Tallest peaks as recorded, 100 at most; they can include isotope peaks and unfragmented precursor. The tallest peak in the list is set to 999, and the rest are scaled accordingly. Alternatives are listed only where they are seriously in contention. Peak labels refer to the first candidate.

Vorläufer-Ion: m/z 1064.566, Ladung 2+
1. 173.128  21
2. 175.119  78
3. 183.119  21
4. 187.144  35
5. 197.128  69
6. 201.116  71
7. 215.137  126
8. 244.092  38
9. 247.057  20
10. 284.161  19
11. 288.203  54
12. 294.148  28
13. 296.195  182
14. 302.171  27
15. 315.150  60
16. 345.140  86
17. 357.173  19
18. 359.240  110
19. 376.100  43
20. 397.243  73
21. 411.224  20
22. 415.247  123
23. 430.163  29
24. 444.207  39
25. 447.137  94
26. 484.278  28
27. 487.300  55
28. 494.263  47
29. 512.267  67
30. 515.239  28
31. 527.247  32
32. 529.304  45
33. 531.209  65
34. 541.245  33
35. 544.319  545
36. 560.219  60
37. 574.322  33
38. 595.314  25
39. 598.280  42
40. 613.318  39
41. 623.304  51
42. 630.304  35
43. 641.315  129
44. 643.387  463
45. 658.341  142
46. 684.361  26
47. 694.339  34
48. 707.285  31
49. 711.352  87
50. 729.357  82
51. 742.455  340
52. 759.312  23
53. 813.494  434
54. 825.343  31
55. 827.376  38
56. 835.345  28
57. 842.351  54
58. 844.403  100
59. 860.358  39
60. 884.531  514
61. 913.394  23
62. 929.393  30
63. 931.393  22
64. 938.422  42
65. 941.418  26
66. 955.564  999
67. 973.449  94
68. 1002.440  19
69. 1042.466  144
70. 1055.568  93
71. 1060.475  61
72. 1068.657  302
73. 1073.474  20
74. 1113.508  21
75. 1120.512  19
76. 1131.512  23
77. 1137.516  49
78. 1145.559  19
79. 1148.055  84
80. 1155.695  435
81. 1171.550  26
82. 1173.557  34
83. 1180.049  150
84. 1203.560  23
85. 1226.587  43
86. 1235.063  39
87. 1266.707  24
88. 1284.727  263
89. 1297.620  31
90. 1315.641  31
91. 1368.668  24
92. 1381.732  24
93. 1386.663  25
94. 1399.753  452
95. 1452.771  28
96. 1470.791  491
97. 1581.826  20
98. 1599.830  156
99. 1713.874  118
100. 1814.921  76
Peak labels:
ion	m/z
y1	175.119
y2	288.203
y3	359.240
y4	487.300
y5	544.319
y6	643.387
y7	742.455
y8	813.494
y9	884.531
y10	955.564
y11	1068.657
y13	1284.727
y14	1399.753
y15	1470.791
y16	1599.830
y17	1713.874
y18	1814.921
b2	215.137
b6	658.341
b8	844.403
b9	973.449
b10	1060.475
b11	1173.557
b13	1315.641
b14	1386.663
y13-H2O	1266.707
y14-H2O	1381.732
y15-H2O	1452.771
y16-H2O	1581.826
b2-H2O	197.128
b3-H2O	296.195
b4-H2O	397.243
b5-NH3	512.267
b6-NH3	641.315
b8-NH3	827.376
b10-H2O	1042.466
b12-H2O	1226.587
b13-H2O	1297.620
b14-H2O	1368.668
a2	187.144
a11	1145.559
prec-H2O²⁺	1055.568
internal NE	244.092
internal TVT-H2O	284.161
internal TVT	302.171
internal TNE	345.140
internal VTNE	444.207
Sequence: LTVTNEADESIAAAVVGQALR, probability 0.99
PTMs: none | Molecular formula: C90H154N26O33 | Share of listed intensity explained: 74% | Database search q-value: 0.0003 | Measured neutral mass: 2127.117 Da

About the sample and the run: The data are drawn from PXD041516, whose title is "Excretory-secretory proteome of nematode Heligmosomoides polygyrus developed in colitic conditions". Origin (species): Heligmosomoides polygyrus bakeri. Sample details: material: excretory-secretory products; time: L4 stage (6 days post infection). Protein digestion was performed with trypsin. The instrument was LTQ Orbitrap Elite.